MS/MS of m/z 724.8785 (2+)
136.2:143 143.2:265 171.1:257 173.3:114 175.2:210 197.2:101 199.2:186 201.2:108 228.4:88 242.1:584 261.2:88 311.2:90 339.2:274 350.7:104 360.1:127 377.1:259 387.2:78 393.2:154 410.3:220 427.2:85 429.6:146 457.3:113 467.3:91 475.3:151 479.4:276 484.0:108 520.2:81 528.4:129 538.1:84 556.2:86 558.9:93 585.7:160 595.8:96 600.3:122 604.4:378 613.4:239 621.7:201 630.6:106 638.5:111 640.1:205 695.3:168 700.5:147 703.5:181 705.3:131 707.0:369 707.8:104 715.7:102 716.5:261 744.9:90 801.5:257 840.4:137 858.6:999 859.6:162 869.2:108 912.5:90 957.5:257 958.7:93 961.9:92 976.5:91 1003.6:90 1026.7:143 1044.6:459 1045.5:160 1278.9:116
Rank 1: GLAYSVGTSLTSHR
Chance of being right: 99%
Calculated monoisotopic mass: 1447.7419 Da
Share of listed intensity explained: 45%
Cleavages seen: 9 of 13
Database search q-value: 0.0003
Measured neutral mass: 1447.742 Da
Order taken from the database: G1-L2, L10-H13
What each peak is: 858.6 y8, 242.1 b3, 1044.6 y10, 604.4 y11++, 479.4 y9++, 143.2 a2, 801.5 y7, 171.1 b2, 957.5 y9, 613.4 y5, 175.2 y1, 640.1 y12++, 859.6 y8 iso1, 1045.5 y10 iso1, 700.5 y6, 136.2 Imm-Y, 387.2 b4-H2O

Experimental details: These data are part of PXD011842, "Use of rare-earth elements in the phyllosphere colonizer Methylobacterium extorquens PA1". The sample is from Methylorubrum extorquens PA1. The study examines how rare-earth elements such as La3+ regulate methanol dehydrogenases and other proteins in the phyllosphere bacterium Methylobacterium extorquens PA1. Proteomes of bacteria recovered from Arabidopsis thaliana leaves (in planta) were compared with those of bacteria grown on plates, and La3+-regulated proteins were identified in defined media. For digestion, trypsin was used. Setup: Orbitrap Fusion, HCD. Low-resolution MS/MS; allow 0.5 m/z on fragment masses.